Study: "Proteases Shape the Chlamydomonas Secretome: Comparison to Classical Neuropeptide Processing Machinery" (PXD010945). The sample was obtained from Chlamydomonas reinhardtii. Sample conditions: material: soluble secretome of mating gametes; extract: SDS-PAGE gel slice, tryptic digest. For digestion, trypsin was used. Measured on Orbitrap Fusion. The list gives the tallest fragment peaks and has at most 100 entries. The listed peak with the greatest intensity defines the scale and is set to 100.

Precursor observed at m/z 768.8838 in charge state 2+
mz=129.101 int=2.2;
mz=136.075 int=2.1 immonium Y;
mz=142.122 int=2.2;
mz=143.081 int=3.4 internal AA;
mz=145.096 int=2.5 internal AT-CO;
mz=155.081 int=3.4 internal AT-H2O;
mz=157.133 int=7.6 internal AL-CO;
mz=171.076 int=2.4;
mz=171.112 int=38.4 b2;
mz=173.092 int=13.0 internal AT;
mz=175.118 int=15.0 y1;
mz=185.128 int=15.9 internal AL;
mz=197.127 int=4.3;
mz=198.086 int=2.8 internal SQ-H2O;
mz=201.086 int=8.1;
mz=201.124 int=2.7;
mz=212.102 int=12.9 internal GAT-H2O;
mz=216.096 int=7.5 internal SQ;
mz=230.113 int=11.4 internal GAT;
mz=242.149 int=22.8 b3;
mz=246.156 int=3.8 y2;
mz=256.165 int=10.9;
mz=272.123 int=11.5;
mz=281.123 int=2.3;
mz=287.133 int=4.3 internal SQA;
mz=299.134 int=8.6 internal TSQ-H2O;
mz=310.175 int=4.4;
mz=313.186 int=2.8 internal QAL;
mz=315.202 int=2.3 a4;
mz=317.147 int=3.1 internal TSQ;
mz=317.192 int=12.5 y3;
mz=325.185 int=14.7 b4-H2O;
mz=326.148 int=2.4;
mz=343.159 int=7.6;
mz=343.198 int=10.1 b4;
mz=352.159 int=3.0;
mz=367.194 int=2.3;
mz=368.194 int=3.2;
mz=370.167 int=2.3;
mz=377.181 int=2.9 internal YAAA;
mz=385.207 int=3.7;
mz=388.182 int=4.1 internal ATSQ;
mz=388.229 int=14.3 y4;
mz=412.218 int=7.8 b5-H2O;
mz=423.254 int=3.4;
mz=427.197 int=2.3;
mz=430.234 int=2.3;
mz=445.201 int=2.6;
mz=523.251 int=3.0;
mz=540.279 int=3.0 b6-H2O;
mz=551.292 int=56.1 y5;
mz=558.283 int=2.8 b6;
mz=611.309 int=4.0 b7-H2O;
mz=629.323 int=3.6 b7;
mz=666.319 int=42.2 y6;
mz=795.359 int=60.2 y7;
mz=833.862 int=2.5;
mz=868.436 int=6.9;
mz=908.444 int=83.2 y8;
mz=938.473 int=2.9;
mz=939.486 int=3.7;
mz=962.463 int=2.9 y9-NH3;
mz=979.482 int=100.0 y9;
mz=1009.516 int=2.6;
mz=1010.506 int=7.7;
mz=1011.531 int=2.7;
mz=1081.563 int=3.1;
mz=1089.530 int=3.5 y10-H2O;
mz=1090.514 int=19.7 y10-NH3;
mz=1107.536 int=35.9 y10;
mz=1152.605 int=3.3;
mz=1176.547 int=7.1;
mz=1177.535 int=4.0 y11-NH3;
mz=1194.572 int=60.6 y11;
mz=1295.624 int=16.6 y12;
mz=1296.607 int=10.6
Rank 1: LGATSQALEDYAAAR
Assignment confidence: 99%
Chemical formula: C65H105N19O24 | Error: -3.2 ppm | Intensity explained: 84% | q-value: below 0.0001 | Taxon: Chlamydomonas reinhardtii | Residues whose order the peaks leave open: L1-G2